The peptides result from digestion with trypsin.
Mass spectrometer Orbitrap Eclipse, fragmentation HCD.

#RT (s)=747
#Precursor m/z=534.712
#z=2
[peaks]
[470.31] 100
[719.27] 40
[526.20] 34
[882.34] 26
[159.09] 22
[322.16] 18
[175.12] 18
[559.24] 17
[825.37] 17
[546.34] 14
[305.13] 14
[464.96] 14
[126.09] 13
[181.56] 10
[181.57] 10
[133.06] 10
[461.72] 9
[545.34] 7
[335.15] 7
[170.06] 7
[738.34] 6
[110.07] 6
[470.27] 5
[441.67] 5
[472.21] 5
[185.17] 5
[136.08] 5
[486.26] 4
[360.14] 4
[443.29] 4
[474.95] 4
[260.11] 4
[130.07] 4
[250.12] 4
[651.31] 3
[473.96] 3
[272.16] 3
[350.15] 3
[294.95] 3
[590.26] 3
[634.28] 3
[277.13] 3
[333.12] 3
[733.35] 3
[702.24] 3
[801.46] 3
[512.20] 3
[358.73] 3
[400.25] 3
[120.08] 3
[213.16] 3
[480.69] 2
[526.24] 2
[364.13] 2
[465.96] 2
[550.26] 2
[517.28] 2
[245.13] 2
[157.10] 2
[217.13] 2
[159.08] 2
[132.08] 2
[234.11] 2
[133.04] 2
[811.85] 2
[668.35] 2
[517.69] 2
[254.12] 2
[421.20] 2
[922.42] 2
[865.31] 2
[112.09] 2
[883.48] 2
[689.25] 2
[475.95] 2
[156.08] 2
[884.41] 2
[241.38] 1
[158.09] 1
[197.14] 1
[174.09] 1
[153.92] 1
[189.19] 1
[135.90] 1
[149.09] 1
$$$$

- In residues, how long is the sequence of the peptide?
  The peptide has 7 residues.

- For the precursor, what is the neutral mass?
  Evaluating 2 × (m/z − 1.00728) gives 1067.409 Da.

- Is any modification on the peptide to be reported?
  Affirmative: carbamidomethylation on C3 and carbamidomethylation on C6.

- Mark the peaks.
  175.12 y1, 335.15 y2, 472.21 y3, 559.24 y4, 719.27 y5, 360.14 y5^2+, 882.34 y6, 441.67 y6^2+, 350.15 b2, 158.09 y1-NH3, 702.24 y5-NH3, 865.31 y6-NH3, 322.16 a2, 526.20 p-NH3^2+, 110.07 imm(H), 112.09 imm(R-NH3), 133.04 imm(C(cam)), 136.08 imm(Y), 159.09 imm(W)

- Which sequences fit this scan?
  WYC[Carbamidomethyl]SHC[Carbamidomethyl]R
Confidence: 0.99

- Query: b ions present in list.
  b2.

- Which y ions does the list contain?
  y1, y2, y3, y4, y5 and y6.